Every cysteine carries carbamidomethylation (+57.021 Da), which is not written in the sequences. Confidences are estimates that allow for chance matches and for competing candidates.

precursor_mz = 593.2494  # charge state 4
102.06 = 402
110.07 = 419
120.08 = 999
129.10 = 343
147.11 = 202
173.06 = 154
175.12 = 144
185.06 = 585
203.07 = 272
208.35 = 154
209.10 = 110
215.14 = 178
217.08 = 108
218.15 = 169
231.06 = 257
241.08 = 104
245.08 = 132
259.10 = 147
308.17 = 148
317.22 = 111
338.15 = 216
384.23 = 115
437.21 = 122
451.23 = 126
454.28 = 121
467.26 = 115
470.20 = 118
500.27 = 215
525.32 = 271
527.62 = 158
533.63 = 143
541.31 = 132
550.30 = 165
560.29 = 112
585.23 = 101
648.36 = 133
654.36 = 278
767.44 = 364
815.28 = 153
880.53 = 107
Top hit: DDDERS[Phospho]DFGDEEILEAHVAK, secure
Modifications: phosphorylation on S6; Monoisotopic mass: 2368.9696 Da; Protein match: Sas10/Utp3 family protein (NCU00301, Q7RZR3); Location: 404-423; Order taken from the database: D3-E12
Peaks accounted for:
120.08  imm F
110.07  imm H
102.06  imm E
767.44  y7
129.10  y1-H2O
654.36  y6
203.07  a2
525.32  y5
231.06  b2
338.15  internal EAH
147.11  y1
218.15  y2
173.06  internal GD
815.28  b7-H3PO4
308.17  internal AHV
259.10  internal EE
245.08  internal DE
451.23  internal LEAH
454.28  y4
384.23  y7++
317.22  y3
209.10  internal AH
217.08  internal DE-CO
880.53  y8
241.08  internal EE-H2O

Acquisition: The sample was obtained from Neurospora crassa. The sample: strain: FGSC 2489; genotype: wild type; medium: Vogel's salts, pre-grown on 2% sucrose; treatment: D-xylose; dose: 2 mM; time: 2 minute; extract: IMAC phosphopeptide enrichment. Proteins were cut into peptides with trypsin. Source instrument: Q Exactive.